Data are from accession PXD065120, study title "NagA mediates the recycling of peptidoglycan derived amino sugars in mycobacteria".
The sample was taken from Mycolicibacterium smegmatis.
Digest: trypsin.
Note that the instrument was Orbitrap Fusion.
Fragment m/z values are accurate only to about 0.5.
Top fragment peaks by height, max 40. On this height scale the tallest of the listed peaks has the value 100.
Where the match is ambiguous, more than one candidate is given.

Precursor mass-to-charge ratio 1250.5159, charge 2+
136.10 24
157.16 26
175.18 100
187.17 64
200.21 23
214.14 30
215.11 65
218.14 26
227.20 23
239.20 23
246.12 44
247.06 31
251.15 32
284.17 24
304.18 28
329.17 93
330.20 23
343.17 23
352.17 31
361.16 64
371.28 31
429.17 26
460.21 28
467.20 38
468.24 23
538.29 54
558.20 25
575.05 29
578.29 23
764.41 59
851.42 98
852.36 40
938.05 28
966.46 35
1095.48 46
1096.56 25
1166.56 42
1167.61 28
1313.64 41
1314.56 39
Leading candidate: DVNMDFSYGSAFAEDSPEAYER, probability 0.99
Intensity explained: 64%
Bonds covered: 13 of 21
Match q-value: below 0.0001
Source protein: Glucose-6-phosphate 1-dehydrogenase (zwf, I7G198)
Taxon: Mycolicibacterium smegmatis
Neutral mass: 2499.017 Da
Order not shown by the fragments: D1-V2, D5-A11, P17-E18
Peak assignments: y1 = 175.18; y2 = 304.18; y3 = 467.20; y4 = 538.29; y6 = 764.41; y7 = 851.42; y8 = 966.46; y9 = 1095.48; y10 = 1166.56; y11 = 1313.64; b2 = 215.11; b3 = 329.17; b4 = 460.21; y1-18 = 157.16; b5-17 = 558.20; a2 = 187.17; imm(Y) = 136.10; y7+i = 852.36; y9+i = 1096.56; y10+i = 1167.61; y11+i = 1314.56